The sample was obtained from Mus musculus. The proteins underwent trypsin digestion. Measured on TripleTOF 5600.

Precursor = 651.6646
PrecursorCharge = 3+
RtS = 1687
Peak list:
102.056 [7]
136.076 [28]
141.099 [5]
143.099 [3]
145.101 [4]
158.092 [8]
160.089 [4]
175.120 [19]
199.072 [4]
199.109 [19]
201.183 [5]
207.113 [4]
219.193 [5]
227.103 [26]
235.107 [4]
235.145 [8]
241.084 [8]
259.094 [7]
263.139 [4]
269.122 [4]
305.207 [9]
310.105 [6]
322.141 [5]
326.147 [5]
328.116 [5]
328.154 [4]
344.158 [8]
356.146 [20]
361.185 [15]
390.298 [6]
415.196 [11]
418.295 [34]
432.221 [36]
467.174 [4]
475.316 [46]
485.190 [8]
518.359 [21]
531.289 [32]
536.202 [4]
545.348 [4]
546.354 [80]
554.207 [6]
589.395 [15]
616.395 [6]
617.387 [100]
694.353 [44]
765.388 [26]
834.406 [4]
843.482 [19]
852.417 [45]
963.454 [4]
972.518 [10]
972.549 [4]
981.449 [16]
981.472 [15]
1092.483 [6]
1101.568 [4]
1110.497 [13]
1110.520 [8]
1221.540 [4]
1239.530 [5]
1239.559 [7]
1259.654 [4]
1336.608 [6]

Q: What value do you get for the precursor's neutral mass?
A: From (m/z − 1.00728) × 3 we get 1951.972 Da.

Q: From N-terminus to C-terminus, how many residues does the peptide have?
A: The peptide is 16 residues long.

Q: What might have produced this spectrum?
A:
1. (itraq8)-LGAAPEEESAYVAGER - 99%

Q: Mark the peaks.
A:
ion	m/z
imm E	102.06
imm Y	136.08
y_1-NH3	158.09
y_1	175.12
int(PE-CO)	199.11
int(AY-CO)	207.11
int(PE)	227.10
int(AY)	235.11
int(YV-CO)	235.15
int(EE-H2O)	241.08
int(EE)	259.09
int(YV)	263.14
int(SAY)	322.14
y_3-NH3	344.16
int(PEE)	356.15
y_3	361.19
a_1	390.30
y_4-NH3	415.20
b_1	418.30
y_4	432.22
b_2	475.32
int(PEEE)	485.19
a_3	518.36
y_5	531.29
b_3	546.35
a_4	589.40
b_4	617.39
y_6	694.35
y_7	765.39
y_8-H2O	834.41
b_6	843.48
y_8	852.42
y_9-H2O	963.45
b_7	972.52
y_9	981.47
y_10-H2O	1092.48
b_8	1101.57
y_10	1110.50
y_11-H2O	1221.54
y_11	1239.56
b_10	1259.65
y_12	1336.61